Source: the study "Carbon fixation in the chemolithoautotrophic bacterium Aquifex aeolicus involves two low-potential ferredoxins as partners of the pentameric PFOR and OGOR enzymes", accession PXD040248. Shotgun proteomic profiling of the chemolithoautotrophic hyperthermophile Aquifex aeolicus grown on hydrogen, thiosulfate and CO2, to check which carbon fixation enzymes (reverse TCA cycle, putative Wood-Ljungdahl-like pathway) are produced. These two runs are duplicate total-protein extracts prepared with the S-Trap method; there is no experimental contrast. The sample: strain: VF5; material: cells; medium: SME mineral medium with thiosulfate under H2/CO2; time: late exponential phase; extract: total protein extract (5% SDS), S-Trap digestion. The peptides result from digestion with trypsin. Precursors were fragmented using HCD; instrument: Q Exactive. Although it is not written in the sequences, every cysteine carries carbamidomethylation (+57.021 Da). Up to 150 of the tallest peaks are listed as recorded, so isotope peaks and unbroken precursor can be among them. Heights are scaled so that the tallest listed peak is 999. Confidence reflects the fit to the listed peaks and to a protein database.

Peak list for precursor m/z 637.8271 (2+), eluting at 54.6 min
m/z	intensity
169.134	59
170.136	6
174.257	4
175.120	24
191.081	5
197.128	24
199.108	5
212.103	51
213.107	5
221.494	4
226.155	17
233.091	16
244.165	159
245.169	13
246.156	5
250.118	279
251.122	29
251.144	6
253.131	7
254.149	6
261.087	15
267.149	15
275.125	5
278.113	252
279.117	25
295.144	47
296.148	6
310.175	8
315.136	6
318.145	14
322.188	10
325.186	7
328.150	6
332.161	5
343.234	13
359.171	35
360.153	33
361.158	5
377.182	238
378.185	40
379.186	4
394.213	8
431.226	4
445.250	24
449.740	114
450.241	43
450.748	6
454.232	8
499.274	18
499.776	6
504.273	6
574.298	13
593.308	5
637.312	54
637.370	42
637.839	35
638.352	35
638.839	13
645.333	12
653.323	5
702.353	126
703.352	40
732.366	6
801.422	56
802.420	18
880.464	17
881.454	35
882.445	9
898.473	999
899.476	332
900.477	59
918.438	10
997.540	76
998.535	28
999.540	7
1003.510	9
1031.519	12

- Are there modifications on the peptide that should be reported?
  Modifications to report: none.

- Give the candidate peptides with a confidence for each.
  NYVPVGAEQAAR
Confidence: very strong, 99%
Not ruled out: none

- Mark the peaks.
  169.134: internal VP-CO; 170.136: internal VP-CO iso1; 175.120: y1; 197.128: internal VP; 246.156: y2; 250.118: a2; 251.122: a2 iso1; 254.149: internal PVG; 261.087: b2-NH3; 278.113: b2; 279.117: b2 iso1; 325.186: internal PVGA; 359.171: b3-H2O; 360.153: b3-NH3; 361.158: b3-NH3 iso1; 377.182: b3; 378.185: b3 iso1; 379.186: b3 iso2; 445.250: y4; 449.740: y9++; 450.241: y9++ iso1; 454.232: internal PVGAE; 499.274: y10++; 499.776: y10++ iso1; 574.298: y5; 645.333: y6; 702.353: y7; 703.352: y7 iso1; 801.422: y8; 802.420: y8 iso1; 880.464: y9-H2O; 881.454: y9-NH3; 898.473: y9; 899.476: y9 iso1; 900.477: y9 iso2; 997.540: y10; 998.535: y10 iso1; 999.540: y10 iso2

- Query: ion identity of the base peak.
  The signal at m/z 898.473 is annotated y9: the last 9 residues (PVGAEQAAR), charge 1+.

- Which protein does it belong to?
  Myo-inositol-1-phosphate synthase GAPDH-like domain-containing protein (aq_1763, O67641), residues 137 to 148.

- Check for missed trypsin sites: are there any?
  No missed sites.

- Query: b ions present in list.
  b2 and b3.